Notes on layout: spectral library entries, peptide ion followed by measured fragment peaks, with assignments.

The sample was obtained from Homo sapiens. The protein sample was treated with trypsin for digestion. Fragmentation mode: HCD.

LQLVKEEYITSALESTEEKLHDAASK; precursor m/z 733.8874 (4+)
120.081 8
129.102 46 y1-H2O
131.118 26
136.076 33 immonium Y
147.113 11 y1
171.077 9 TS-H2O internal
183.149 10
189.087 9 TS internal
197.165 9
211.145 8
215.139 8 IT internal
225.123 17 b2-NH3
234.145 12 y2
242.113 11
242.150 67 b2
313.223 14
355.235 23 b3
376.220 17 y4
426.308 27 a4
454.300 14 b4
485.308 38
488.276 11
491.245 14 y5
539.394 20
540.391 11
550.252 9 KEEY internal
606.307 12 y17^3+
609.342 10 b10^2+
628.305 12 y6
634.849 8
658.330 25 y12^2+
663.334 13
681.430 42
686.464 14
713.837 10 y13-H2O^2+
722.850 42 y13^2+
741.387 9 y7
762.396 16
770.886 8 y14-NH3^2+
779.392 49 y14^2+
780.377 19
780.526 13
781.495 10
785.527 22
814.909 36 y15^2+
827.080 22 y22^3+
840.483 18 b7
858.424 68 y16^2+
897.799 16 y24^3+
898.132 39 y24^3+ M+1
899.939 8 y17-H2O^2+
908.950 100 y17^2+
927.568 31
965.985 14
981.649 9
998.524 11 y9
1003.547 61 b8
1040.653 25
1116.625 16 b9
1127.571 8 y10
1153.739 12
1154.745 14
1176.066 9 y21^2+
1315.645 9 y12
Probability: 0.99

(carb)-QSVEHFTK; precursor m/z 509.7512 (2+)
127.087 16
129.066 20
129.102 98 y1-H2O
130.086 71 y1-NH3
136.076 19
144.077 62 a1
147.113 97 y1
159.092 23
170.060 20
171.076 15
172.072 89 b1
175.086 12
175.119 25
197.056 53
214.082 33
217.105 13
221.104 17
224.067 45
230.150 23 y2-H2O
234.145 16
239.113 13 EH-CO internal
241.093 58 b2-H2O
242.077 64 b2-NH3
248.161 73 y2
249.098 45 EH-H2O internal
249.124 12 FT internal
257.140 33 HF-CO internal
259.103 26 b2
267.109 75 EH internal
276.167 58
285.135 69 HF internal
295.140 31
313.151 89
323.135 14
324.146 13
341.146 19 b3-NH3
366.177 19 VEH internal
377.218 16 y3-H2O
386.182 16 HFT internal
394.175 17
395.229 100 y3
396.166 22 EHF-H2O internal
414.177 69 EHF internal
425.214 19
453.209 55 SVEH internal
470.730 15
479.243 24
479.736 27
497.214 16
501.236 19 p-NH3^2+
512.192 24
514.278 18 y4-H2O
515.224 19 EHFT internal
532.288 80 y4
564.241 18
572.282 19
600.279 29
607.247 40 b5-NH3
643.320 52 y5-H2O
661.330 78 y5
700.321 12
701.325 22
760.400 27 y6
847.430 68 y7
Probability: 0.99

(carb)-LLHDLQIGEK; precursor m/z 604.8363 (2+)
129.102 65 a1
130.086 25 y1-NH3
136.076 4
147.113 46 y1
157.097 38 b1
166.061 8
175.119 4
187.072 7 GE internal
199.181 13
201.124 10 DL-CO internal
204.135 8
223.156 8 LH-CO internal
227.176 5
229.119 9 DL internal
234.124 7
240.134 8
242.150 8 LQ internal
251.150 17 LH internal
253.093 36 HD internal
258.145 16 y2-H2O
270.181 16 b2
276.155 10 y2
333.177 49 y3
335.175 8
348.167 5
357.177 16 DLQ internal
364.235 12
366.177 26 LHD internal
379.246 4 a3
383.205 5
390.213 6
407.240 11 b3
446.261 33 y4
448.256 5
461.244 5 y8-H2O^2+
466.243 4
470.248 100 y8^2+
479.260 11 LHDL internal
494.236 38 HDLQ internal
505.242 11
522.267 24 b4
526.791 15 y9^2+
556.312 5 y5-H2O
557.292 8 y5-NH3
561.342 7
574.321 9 y5
579.324 7
583.335 6
592.349 5
596.827 4
607.320 26
618.329 5
635.351 17 b5
652.378 7
664.342 10
687.404 29 y6
720.405 11
746.381 7 b6-NH3
763.412 16 b6
784.422 5 y7-H2O
793.385 12
802.432 63 y7
939.491 37 y8
1052.576 6 y9
Probability: 0.99

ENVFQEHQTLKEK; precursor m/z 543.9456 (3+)
101.071 12 immonium Q
102.055 20 a1
104.053 16
110.071 60 immonium H
120.081 49 immonium F
129.066 5
129.102 100 y1-H2O
130.086 14 y1-NH3
136.075 16
147.113 23 y1
158.099 7
165.102 6
166.061 4
175.119 12
181.060 8
186.123 4
187.144 34 TL-CO internal
195.087 4
199.071 5
199.180 12
203.121 12
209.055 5
215.138 5 TL internal
216.097 4 a2
219.149 4
226.082 21 b2-H2O
227.175 4
240.134 15
242.186 7 LK internal
244.092 16 b2
258.145 12 y2-H2O
266.124 4 HQ internal
267.108 8 EH internal
276.134 9 FQ internal
276.155 13 y2
280.129 19
290.145 4
297.155 19
325.150 11 b3-H2O
404.250 7 y3
405.174 4 FQE internal
427.197 8
429.746 8
442.252 8 y7^2+
486.790 4
497.771 6 y8-H2O^2+
553.287 7
561.798 12 y9-H2O^2+
562.292 18 y9-NH3^2+
570.803 9 y9^2+
618.382 6 y5
626.818 5
635.831 5
642.357 6
643.359 11
644.334 35 y10^2+
693.872 11 y11^2+
707.841 5
729.385 6
730.390 17
746.439 5 y6
858.484 10
883.496 6 y7
1012.539 5 y8
Probability: 0.99